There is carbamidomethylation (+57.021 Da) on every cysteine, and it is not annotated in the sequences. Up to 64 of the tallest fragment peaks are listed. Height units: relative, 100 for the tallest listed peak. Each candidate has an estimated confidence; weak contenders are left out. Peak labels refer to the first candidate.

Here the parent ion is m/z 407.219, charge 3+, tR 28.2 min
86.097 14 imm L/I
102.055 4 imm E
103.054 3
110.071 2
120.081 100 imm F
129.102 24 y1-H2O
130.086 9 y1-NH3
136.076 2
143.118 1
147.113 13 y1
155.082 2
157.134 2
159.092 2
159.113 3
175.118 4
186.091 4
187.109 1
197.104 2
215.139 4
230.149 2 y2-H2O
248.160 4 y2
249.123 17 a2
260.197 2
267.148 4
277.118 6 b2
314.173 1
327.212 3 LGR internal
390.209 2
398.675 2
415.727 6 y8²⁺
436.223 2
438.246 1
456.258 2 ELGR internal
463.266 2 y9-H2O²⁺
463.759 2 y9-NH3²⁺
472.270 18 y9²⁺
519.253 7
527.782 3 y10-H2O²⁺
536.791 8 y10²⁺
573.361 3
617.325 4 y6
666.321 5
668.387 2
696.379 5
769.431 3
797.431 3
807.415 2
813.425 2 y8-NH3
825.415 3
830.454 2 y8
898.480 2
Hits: {"FELGRPASNTK": 0.99}
Formula: C53H86N16O17
Cleavages seen: 6 of 10
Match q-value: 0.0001
Source protein: 40S ribosomal protein S8 (DPMN_022731, A0A9D4SBX3)
Residues: 27-37
Protein's organism: Dreissena polymorpha
Measured neutral mass: 1218.635 Da
Order not fixed by the main ion series: G4-R5, P6-N9

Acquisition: The specimen is from Dreissena polymorpha. The sample was digested using trypsin. Which instrument? Q Exactive.